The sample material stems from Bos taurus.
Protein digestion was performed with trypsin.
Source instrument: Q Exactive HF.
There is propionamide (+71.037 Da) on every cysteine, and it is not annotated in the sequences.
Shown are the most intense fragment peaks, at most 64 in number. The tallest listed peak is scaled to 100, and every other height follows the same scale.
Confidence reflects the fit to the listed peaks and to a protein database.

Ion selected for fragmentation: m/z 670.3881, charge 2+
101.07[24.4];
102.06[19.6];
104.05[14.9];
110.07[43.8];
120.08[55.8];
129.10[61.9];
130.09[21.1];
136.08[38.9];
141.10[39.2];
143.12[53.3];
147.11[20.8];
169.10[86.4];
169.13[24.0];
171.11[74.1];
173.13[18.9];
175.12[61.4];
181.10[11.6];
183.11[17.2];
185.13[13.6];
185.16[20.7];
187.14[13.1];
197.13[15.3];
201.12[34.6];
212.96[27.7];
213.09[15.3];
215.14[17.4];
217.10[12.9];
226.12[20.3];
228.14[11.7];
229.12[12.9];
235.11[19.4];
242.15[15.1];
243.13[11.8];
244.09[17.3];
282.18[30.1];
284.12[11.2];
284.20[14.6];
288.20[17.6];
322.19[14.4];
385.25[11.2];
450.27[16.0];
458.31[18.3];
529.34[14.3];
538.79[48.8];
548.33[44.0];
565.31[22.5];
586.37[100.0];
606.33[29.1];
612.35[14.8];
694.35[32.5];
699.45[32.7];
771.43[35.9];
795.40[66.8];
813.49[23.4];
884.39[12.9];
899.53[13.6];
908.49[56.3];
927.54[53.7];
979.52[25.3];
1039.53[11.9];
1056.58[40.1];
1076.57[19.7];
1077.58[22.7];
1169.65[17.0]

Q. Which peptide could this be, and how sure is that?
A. AVLENNLGAAVLR, confident, 99%

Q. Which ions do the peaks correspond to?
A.
Imm-E: 102.06
a2+: 143.12
b2+: 171.11
y1+: 175.12
int LGA: 242.15
b3+: 284.20
y2+: 288.20
y4+: 458.31
y5+: 529.34
y6+: 586.37
y7+: 699.45
y8+: 813.49
y9+: 927.54
y10+: 1056.58
y11+: 1169.65